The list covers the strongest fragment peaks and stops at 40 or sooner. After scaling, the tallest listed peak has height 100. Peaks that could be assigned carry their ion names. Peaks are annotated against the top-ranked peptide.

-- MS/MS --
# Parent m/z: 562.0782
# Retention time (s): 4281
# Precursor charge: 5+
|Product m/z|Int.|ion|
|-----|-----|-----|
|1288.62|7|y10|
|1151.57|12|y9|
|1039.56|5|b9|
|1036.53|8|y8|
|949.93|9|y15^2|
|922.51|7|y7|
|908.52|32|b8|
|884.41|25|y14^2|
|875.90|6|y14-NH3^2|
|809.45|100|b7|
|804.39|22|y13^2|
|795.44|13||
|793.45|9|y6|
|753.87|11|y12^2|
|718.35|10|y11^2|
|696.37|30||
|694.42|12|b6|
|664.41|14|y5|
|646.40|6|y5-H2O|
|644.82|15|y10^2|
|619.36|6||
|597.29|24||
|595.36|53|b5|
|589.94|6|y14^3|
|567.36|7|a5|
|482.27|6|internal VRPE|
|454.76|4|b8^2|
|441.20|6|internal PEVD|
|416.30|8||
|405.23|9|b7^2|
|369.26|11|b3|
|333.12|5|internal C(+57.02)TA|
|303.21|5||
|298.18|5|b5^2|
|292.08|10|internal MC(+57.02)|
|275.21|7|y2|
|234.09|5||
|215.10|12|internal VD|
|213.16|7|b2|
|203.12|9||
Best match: LVRPEVDVMC(+57.02)TAFHDNEET(+27.99)FLKK (0.75) or LVRPEVDVMC(+57.02)TAFHDNEETFLK(+27.99)K (0.10)
The site of the modification is ambiguous.
Taxon: Homo sapiens

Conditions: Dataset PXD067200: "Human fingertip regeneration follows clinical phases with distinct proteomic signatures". Material from Homo sapiens was analysed. The digesting enzyme was trypsin. Acquisition instrument: Q Exactive HF.